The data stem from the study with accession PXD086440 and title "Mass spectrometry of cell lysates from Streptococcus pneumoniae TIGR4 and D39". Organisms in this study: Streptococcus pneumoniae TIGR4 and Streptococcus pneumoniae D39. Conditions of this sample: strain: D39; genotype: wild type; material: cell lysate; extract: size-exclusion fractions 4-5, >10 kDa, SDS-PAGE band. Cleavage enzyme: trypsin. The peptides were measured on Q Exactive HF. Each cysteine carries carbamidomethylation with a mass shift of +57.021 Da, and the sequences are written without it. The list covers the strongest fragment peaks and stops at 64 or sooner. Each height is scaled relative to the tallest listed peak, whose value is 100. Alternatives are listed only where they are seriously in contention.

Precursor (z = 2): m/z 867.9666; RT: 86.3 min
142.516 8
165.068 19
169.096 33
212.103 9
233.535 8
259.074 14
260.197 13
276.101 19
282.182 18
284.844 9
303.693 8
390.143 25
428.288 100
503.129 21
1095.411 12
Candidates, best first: {"M(ox)QNLGWAYTLIPAIK": 0.90}
Mods: oxidation on M1
Error: +0.7 ppm
Share of listed intensity explained: 73%
Bond coverage: 4 of 14
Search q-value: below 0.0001
Protein's organism: Streptococcus pneumoniae
Residues the ladder does not order: M1-Q2, L4-I11, P12-A13, I14-K15
Fragment matches: 260.197: y2; 428.288: y4; 276.101: b2; 390.143: b3; 212.103: b2-CH4SO; 259.074: b2-NH3; 169.096: int(PA); 282.182: int(IPA)